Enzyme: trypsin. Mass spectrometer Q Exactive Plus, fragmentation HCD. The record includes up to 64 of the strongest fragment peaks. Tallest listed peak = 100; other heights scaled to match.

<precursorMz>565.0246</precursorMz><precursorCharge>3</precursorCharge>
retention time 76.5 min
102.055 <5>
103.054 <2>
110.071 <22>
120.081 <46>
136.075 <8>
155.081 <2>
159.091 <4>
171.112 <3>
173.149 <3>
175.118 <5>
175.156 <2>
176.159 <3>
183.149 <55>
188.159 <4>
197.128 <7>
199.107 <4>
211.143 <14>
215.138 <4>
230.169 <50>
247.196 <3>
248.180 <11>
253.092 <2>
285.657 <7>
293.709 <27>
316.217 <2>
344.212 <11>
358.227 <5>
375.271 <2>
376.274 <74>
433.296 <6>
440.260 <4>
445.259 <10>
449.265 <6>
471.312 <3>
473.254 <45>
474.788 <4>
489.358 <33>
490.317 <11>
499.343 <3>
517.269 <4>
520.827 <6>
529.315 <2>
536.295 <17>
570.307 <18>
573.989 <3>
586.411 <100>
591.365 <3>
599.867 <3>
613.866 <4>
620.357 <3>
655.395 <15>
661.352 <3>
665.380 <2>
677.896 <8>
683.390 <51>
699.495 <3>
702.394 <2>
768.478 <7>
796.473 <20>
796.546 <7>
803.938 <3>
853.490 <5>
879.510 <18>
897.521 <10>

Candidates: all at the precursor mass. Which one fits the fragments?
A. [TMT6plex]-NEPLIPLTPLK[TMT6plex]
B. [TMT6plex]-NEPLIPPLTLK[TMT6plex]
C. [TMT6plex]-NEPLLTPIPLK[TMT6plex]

[TMT6plex]-NEPLLTPIPLK[TMT6plex], option C. Count of matched b and y ions: 9 for A, 7 for B and 12 for C.

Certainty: 99%
Peak annotations: imm E at 102.055, int. TP-CO at 171.112, int. PL-CO at 183.149, int. LT-H2O at 197.128, int. TP at 199.107, int. PL at 211.143, int. LT at 215.138, tag ion at 230.169, y3 2+ at 293.709, a1 at 316.217, b1 at 344.212, y1 at 376.274, a2 at 445.259, b2 at 473.254, y2 at 489.358, b3 at 570.307, y3 at 586.411, a4 at 655.395, b4-H2O at 665.380, b4 at 683.390, y4 at 699.495, a5 at 768.478, b5 at 796.473, y5 at 796.546, b6-H2O at 879.510, b6 at 897.521